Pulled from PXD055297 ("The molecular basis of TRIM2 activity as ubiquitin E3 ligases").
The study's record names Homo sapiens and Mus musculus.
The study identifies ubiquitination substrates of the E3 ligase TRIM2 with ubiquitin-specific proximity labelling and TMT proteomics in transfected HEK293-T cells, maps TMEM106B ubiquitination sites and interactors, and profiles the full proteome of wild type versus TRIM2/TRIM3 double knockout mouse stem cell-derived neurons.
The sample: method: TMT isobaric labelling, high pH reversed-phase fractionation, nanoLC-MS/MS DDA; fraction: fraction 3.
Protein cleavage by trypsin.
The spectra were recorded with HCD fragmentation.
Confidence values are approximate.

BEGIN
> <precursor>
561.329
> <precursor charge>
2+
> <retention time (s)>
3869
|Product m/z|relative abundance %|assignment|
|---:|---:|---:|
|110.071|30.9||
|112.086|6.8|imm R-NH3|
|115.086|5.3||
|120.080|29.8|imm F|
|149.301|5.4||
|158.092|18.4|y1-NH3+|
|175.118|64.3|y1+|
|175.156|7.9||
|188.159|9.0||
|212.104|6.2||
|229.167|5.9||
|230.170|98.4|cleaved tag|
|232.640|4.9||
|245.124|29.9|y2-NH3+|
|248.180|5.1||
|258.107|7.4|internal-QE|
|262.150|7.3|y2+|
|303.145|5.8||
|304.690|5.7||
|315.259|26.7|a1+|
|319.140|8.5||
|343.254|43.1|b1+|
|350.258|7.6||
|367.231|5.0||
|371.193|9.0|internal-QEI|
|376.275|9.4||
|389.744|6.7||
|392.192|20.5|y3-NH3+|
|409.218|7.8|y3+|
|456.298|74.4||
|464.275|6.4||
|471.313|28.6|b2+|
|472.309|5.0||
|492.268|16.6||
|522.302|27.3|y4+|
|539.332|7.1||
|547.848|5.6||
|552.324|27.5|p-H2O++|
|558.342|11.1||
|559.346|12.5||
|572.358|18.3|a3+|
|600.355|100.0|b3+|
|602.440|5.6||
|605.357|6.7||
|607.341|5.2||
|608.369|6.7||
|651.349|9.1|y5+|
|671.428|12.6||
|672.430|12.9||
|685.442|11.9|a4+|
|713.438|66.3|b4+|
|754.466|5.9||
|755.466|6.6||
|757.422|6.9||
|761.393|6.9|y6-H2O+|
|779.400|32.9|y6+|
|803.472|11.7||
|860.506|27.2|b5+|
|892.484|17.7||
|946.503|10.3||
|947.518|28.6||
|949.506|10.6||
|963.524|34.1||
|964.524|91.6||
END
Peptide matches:
1. [+229.1629]-LQEIFSR, probability 0.75
2. [+229.1629]-LQELFSR, probability 0.20
The I/L forms fit the peaks equally well.